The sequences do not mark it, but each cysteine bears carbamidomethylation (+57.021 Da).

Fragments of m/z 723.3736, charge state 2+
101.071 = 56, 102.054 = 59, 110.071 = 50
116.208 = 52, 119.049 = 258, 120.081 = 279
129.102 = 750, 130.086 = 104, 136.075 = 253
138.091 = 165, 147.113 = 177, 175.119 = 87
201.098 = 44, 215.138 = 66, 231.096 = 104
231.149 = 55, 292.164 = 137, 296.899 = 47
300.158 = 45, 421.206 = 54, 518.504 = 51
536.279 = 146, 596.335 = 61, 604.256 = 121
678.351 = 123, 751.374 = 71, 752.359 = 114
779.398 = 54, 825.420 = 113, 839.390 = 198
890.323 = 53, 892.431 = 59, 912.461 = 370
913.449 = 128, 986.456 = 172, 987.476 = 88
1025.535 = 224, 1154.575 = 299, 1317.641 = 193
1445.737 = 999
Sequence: KYELSFAAGGFQK
Assignment confidence: 99%
Modifications: none; Chemical formula: C68H100N16O19; Monoisotopic mass: 1444.7351 Da; Order not shown by the fragments: L4-S5, G9-Q12
Annotation: 101.071 Q immonium, 102.054 E immonium, 120.081 F immonium, 129.102 y1-H2O+, 130.086 y1-NH3+, 136.075 Y immonium, 147.113 y1+, 292.164 b2+, 421.206 b3+, 536.279 y5+, 678.351 y7+, 825.420 y8+, 1025.535 y10+, 1154.575 y11+, 1317.641 y12+, 1445.737 p+

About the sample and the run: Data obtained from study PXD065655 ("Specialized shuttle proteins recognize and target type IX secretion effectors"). The sample under study is from Flavobacterium johnsoniae. Recorded for this sample: strain: CJ1827 (streptomycin-resistant derivative of ATCC 17061); material: cell lysate; medium: Casitone Yeast Extract (CYE); extract: anti-GFP co-immunoprecipitation after DSSO cross-linking. Digest: trypsin. For these measurements the instrument was Q Exactive Plus. Processing: isotope clusters collapsed and converted to charge 1; other peaks left as measured.